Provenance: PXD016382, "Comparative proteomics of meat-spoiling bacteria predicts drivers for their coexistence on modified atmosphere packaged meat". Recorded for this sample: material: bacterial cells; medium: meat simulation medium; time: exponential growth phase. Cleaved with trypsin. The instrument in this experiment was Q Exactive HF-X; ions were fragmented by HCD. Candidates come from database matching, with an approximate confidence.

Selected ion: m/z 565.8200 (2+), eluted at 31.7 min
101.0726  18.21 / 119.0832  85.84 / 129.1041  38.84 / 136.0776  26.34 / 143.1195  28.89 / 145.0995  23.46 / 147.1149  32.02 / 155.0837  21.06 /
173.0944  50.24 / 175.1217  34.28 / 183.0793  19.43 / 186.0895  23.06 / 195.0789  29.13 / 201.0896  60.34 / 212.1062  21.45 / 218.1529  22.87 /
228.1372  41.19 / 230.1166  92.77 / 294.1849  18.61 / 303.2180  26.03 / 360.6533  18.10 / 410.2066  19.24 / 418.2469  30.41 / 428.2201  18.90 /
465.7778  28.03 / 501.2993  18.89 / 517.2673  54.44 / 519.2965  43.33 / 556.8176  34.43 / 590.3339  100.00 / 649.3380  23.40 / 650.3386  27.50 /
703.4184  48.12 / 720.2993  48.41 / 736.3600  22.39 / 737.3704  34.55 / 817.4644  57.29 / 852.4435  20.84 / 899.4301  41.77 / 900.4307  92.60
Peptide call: EALNLATN[Deamidated]RK [almost certain]
Modified residues: deamidation on N8
Error: +14.4 ppm
Explained intensity: 42%
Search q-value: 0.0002
Neutral mass: 1129.625 Da
Explained peaks:
* 590.3339 = y5
* 201.0896 = b2
* 817.4644 = y7
* 173.0944 = a2
* 703.4184 = y6
* 519.2965 = y4
* 129.1041 = y1-H2O
* 556.8176 = p-H2O^2+
* 147.1149 = y1
* 418.2469 = y3
* 465.7778 = y8^2+
* 303.2180 = y2
* 183.0793 = b2-H2O
* 410.2066 = b4-H2O
* 428.2201 = b4
* 501.2993 = y9^2+